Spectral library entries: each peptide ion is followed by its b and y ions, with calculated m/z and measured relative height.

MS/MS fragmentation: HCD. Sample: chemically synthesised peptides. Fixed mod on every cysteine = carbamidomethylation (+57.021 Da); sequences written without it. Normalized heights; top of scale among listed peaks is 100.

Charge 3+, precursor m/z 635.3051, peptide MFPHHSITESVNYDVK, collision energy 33
147.113	100	y1
246.181	82	y2
279.116	48	b2
361.208	29	y3
369.163	14	b6^2
425.705	7	b7^2
476.229	7	b8^2
477.232	5	y8^2
513.228	6	b4
524.271	26	y4
584.266	9	b10^2
638.314	79	y5
650.287	7	b5
690.822	18	b12^2
696.344	53	y12^2
737.319	17	b6
737.383	28	y6
764.873	35	y13^2
813.400	51	y14^2
824.415	86	y7
850.403	11	b7
953.457	44	y8
1054.505	64	y9
1167.589	22	y10
1254.621	60	y11
1266.594	6	b11
1380.636	19	b12
1391.680	48	y12

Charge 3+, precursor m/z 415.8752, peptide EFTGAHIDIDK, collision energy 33
147.113	100	y1
262.140	56	y2
370.701	54	y6^2
375.224	32	y3
406.219	17	y7^2
434.730	42	y8^2
485.254	20	y9^2
490.251	38	y4
603.335	38	y5
740.394	19	y6
811.431	2	y7
868.452	7	y8

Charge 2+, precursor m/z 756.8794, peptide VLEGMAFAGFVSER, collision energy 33
175.119	33	y1
213.160	53	b2
304.162	4	y2
342.202	5	b3
391.194	14	y3
399.224	6	b4
490.262	9	y4
637.330	12	y5
694.352	64	y6
748.370	8	b7
765.389	82	y7
912.457	92	y8
983.495	100	y9
1114.535	27	y10
1171.556	86	y11
1300.599	70	y12
1413.683	5	y13

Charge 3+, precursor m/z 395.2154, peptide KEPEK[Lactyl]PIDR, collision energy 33
175.119	45	y1
250.645	12	y4^2
258.145	8	b2
290.146	16	y2
355.198	2	b3
403.230	23	y3
463.751	1	y7^2
484.240	7	b4
500.283	100	y4
684.356	3	b5
700.399	1	y5

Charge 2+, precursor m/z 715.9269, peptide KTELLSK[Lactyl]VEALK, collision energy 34
147.113	100	y1
260.197	23	y2
331.234	6	y3
460.277	4	y4
472.277	29	b4
585.361	16	b5
601.356	62	y10^2
672.393	20	b6
872.509	21	b7

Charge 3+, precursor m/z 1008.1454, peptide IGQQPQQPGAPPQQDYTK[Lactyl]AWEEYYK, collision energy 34
147.113	64	y1
171.113	9	b2
299.171	50	b3
310.176	100	y2
427.230	54	b4
473.239	73	y3
524.283	27	b5
602.282	50	y4
652.341	66	b6
731.325	52	y5
780.400	57	b7
877.453	10	b8
917.404	71	y6
934.474	8	b9
960.936	11	y14^2
988.441	70	y7
1005.511	73	b10
1009.463	96	y15^2
1188.557	28	y8
1289.605	35	y9
1452.668	21	y10
1567.695	17	y11

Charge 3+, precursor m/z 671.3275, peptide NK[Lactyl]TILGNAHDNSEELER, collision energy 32
175.119	29	y1
304.162	5	y2
315.166	100	b2
407.227	1	b7^2
416.214	17	b3
442.745	1	b8^2
529.298	3	b4
546.288	8	y4
564.749	23	y9^2
568.788	1	b10^2
600.268	9	y10^2
642.382	1	b5
657.289	10	y11^2
675.331	5	y5
685.800	50	y12^2
699.404	1	b6
742.342	75	y13^2
762.363	10	y6
798.368	1	b14^2
798.884	31	y14^2
813.446	1	b7
849.408	84	y15^2
854.910	4	b15^2
876.406	18	y7
919.432	2	b16^2
949.466	2	y16^2
991.433	32	y8
1128.492	23	y9
1199.529	7	y10
1313.572	2	y11
1337.644	1	b12
1370.593	13	y12
1483.677	6	y13
1595.730	1	b14
1596.761	1	y14

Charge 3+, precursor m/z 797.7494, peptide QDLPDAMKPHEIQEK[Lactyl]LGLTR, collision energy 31
175.119	63	y1
244.093	85	b2
276.167	8	y2
357.177	64	b3
380.240	3	y6^2
389.251	3	y3
446.272	20	y4
559.356	27	y5
569.257	1	b5
640.294	4	b6
698.383	8	y11^2
746.910	12	y12^2
752.367	1	b13^2
759.472	11	y6
771.334	3	b7
810.957	8	y13^2
876.477	10	y14^2
888.515	39	y7
899.429	18	b8
911.996	18	y15^2
1016.573	32	y8
1018.036	100	y17^2
1058.541	7	b18^2
1074.578	25	y18^2
1129.658	7	y9
1132.091	1	y19^2
1133.541	2	b10
1258.700	15	y10
1395.759	1	y11
1492.812	38	y12

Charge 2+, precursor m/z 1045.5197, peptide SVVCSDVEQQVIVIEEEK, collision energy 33
147.113	81	y1
187.108	100	b2
534.241	85	y4
647.325	73	y5
746.393	91	y6
859.477	75	y7
1644.833	64	y14

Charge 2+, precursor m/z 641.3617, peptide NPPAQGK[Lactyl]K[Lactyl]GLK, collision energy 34
147.113	16	y1
212.103	13	b2
260.197	3	y2
309.156	5	b3
317.218	12	y3
380.193	3	b4
451.769	2	y7^2
487.287	2	y8^2
517.334	14	y4
535.814	36	y9^2
584.340	88	y10^2
717.451	4	y5
774.472	32	y6
902.531	20	y7
973.568	33	y8
1070.620	100	y9
1167.673	3	y10